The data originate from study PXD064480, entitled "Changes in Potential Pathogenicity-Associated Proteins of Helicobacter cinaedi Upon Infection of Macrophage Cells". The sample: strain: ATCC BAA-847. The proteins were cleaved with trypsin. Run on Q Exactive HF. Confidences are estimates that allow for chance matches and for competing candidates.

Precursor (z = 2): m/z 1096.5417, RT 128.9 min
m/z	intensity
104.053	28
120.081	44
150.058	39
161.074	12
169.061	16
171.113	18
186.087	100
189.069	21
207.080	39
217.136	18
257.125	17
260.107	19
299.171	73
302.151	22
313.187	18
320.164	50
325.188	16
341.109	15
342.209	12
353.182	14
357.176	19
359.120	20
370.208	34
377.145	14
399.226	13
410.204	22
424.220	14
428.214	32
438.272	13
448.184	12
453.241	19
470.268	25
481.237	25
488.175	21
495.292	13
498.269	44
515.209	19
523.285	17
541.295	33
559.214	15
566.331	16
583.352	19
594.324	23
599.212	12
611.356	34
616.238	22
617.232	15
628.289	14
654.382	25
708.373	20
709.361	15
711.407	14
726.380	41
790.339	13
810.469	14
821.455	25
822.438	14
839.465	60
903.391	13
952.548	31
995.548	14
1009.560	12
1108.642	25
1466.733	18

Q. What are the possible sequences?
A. GQIAGALDILGVENDFAGMLGM
Probability: 99%
Next best: none found

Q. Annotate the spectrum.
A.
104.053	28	immonium M
120.081	44	immonium F
150.058	39	y1
161.074	12	?
169.061	16	b2-17
171.113	18	int LG
186.087	100	b2
189.069	21	y2-18
207.080	39	y2
217.136	18	?
257.125	17	?
260.107	19	int AGM
299.171	73	b3
302.151	22	y3-18
313.187	18	int QIA
320.164	50	y3
325.188	16	?
341.109	15	int END-18
342.209	12	?
353.182	14	b4-17
357.176	19	int GALD
359.120	20	int END
370.208	34	b4
377.145	14	int NDF
399.226	13	int DILG
410.204	22	b5-17
424.220	14	?
428.214	32	?
438.272	13	?
448.184	12	int NDFA
453.241	19	?
470.268	25	?
481.237	25	b6-17
488.175	21	?
495.292	13	?
498.269	44	b6
515.209	19	?
523.285	17	?
541.295	33	?
559.214	15	?
566.331	16	?
583.352	19	?
594.324	23	b7-17
599.212	12	?
611.356	34	b7
616.238	22	?
617.232	15	?
628.289	14	?
654.382	25	?
708.373	20	b8-18
709.361	15	b8-17
711.407	14	?
726.380	41	b8
790.339	13	?
810.469	14	?
821.455	25	b9-18
822.438	14	b9-17
839.465	60	b9
903.391	13	?
952.548	31	b10
995.548	14	?
1009.560	12	b11
1108.642	25	b12
1466.733	18	b15

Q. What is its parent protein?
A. DinB family protein (HCBAA847_0779, A0AAI8MN73), residues 155 to 176.